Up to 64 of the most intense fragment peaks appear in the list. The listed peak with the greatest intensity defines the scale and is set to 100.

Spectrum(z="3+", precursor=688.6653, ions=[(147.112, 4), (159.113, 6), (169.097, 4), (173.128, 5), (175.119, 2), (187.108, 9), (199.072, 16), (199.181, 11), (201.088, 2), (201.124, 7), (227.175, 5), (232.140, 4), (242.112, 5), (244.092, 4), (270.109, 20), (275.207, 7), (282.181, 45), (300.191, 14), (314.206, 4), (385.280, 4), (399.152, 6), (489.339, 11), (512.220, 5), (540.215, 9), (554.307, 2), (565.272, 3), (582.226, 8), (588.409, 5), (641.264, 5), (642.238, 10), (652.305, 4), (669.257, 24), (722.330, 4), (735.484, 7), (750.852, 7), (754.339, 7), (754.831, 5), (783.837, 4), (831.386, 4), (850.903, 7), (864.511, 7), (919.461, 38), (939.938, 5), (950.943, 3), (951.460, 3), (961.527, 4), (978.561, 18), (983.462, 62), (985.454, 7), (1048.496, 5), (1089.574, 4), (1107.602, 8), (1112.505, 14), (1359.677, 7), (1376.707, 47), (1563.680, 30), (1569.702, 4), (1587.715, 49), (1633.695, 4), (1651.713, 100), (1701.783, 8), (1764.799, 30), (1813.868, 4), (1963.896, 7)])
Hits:
1. VSLISGGGSGHEPSFSSM(ox)VGR (near certain, 99%)
Modified residues: oxidation on M18
Molecular formula: C86H138N26O31S
Precursor mass error: -0.1 ppm
Explained intensity: 51%
Source protein: Dihydroxyacetone kinase (SMACR_02626, A0A8S9A4M4)
Species: Sordaria macrospora
Fragment annotation: 159.113 = a(2); 169.097 = b(2)-H2O; 175.119 = y(1); 187.108 = b(2); 232.140 = y(2); 282.181 = b(3)-H2O; 300.191 = b(3); 314.206 = internal-SLI; 565.272 = y(5); 652.305 = y(6); 722.330 = y(15)-CH4SO^2; 754.339 = y(15)^2; 919.461 = y(9)-CH4SO; 983.462 = y(9); 1112.505 = y(10); 1587.715 = y(17)-CH4SO; 1633.695 = y(17)-H2O; 1651.713 = y(17); 1764.799 = y(18)

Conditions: Sample origin: Sordaria macrospora. Proteins were cut into peptides with trypsin. The instrument used was Q Exactive HF. Fragment m/z values are singly charged equivalents where a charge could be assigned, and as recorded otherwise.